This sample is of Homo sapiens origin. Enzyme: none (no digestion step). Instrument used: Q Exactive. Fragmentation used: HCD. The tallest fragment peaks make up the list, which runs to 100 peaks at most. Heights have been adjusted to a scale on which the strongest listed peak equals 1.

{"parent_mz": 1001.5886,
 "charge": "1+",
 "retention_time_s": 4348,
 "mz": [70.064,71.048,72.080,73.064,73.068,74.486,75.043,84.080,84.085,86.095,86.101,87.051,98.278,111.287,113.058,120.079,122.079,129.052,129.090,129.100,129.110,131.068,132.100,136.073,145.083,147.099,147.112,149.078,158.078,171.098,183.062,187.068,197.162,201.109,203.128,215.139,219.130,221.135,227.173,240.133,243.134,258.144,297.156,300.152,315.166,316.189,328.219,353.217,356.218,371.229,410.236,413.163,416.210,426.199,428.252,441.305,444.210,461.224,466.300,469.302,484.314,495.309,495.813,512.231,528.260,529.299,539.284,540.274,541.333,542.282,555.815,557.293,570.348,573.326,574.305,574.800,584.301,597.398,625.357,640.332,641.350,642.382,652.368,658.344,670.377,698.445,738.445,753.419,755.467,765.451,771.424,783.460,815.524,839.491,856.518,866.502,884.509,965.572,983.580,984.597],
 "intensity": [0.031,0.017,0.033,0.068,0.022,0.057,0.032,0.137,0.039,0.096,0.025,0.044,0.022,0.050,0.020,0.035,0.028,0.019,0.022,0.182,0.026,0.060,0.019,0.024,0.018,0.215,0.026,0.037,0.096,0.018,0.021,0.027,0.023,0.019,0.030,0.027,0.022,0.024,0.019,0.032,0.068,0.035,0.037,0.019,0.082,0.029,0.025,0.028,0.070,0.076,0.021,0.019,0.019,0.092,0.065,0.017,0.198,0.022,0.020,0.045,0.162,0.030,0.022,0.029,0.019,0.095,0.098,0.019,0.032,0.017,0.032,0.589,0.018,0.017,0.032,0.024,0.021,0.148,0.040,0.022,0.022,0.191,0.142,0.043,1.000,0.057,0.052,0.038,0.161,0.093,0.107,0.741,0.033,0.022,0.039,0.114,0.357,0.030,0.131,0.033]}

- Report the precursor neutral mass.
  A neutral mass of 1000.581 Da follows from (m/z − 1.00728) × 1.

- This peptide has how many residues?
  9 residues.

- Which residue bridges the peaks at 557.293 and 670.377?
  Observed 113.084, residue mass 113.084, matched to leucine or isoleucine (L/I).

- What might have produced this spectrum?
  GEKELILTV [99%]

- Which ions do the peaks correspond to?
  b6	670.38
b7	783.46
b5	557.29
b8	884.51
b4	444.21
a6	642.38
internal-KELI	484.31
a7	755.47
b6-H2O	652.37
imm K-NH3	84.08
p-H2O	983.58
b8-H2O	866.50
b5-H2O	539.28
imm L/I	86.10
a5	529.30
b7-H2O	765.45
b4-H2O	426.20
b3	315.17
internal-KEL	371.23
internal-ELI	356.22
internal-EL	243.13
internal-ELIL	469.30
a8	856.52
internal-EK	258.14
y7	815.52
imm V	72.08
internal-EK-H2O	240.13
internal-KEL-H2O	353.22
internal-LT	215.14
b2	187.07
internal-LILT	441.31